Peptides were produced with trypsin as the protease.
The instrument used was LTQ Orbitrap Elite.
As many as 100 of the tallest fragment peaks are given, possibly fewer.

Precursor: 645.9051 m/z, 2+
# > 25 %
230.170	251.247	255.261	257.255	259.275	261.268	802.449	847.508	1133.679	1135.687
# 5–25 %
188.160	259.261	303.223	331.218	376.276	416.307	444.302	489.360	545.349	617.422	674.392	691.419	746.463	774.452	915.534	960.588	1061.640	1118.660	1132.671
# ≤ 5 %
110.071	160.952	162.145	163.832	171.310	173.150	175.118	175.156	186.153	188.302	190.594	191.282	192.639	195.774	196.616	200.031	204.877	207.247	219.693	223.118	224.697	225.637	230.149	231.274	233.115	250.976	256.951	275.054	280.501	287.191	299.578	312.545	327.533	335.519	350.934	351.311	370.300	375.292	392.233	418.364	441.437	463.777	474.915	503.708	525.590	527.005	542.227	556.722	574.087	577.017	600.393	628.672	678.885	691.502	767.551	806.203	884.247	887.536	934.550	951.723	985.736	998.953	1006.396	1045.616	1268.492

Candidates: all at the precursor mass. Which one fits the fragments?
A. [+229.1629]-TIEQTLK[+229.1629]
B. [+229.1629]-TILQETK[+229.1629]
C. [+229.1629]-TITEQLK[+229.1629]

[+229.1629]-TITEQLK[+229.1629], labeled C. Series b and y, matched ions: 8 for A, 6 for B and 12 for C.

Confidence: fairly high
Matched peaks: whole tag 230.17 | a(1) 303.22 | b(1) 331.22 | y(1) 376.28 | a(2) 416.31 | b(2) 444.30 | y(2) 489.36 | b(3) 545.35 | y(3)-NH3 600.39 | y(3) 617.42 | b(4) 674.39 | y(4) 746.46 | a(5) 774.45 | b(5) 802.45 | y(5) 847.51 | a(6) 887.54 | b(6) 915.53 | y(6) 960.59